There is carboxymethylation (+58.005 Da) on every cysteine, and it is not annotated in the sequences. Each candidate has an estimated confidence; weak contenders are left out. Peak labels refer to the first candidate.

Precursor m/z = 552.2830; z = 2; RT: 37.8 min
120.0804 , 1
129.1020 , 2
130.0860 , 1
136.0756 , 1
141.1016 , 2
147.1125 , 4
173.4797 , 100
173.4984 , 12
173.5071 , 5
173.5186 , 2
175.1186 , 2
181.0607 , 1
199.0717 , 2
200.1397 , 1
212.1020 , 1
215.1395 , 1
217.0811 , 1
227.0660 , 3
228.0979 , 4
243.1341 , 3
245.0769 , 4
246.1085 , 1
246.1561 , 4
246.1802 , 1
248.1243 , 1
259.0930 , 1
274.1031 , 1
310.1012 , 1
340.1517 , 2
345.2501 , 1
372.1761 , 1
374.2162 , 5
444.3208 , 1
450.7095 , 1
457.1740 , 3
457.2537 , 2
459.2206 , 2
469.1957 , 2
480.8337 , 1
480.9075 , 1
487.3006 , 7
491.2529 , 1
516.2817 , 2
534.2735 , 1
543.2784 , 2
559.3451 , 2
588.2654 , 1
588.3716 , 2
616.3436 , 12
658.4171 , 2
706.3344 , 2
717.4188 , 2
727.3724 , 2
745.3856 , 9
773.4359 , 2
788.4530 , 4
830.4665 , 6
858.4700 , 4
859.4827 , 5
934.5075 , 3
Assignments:
129.1020	y1-18
130.0860	y1-17
147.1125	y1
246.1085	a3
246.1802	y2
274.1031	b3
345.2501	y3
444.3208	y4
457.2537	y9-18^2
543.2784	prec-18^2
559.3451	y5
658.4171	y6
773.4359	y7
830.4665	y8
Proposed peptide: DGTGDVDVVVK - 90%
Calculated mass: 1102.5506 Da; Cleavages seen: 8 of 10; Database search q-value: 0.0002; Stretches of unproven order: D1-T3

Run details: Sample source (organism): Sus scrofa. Protease: trypsin. Acquisition instrument: Orbitrap Fusion.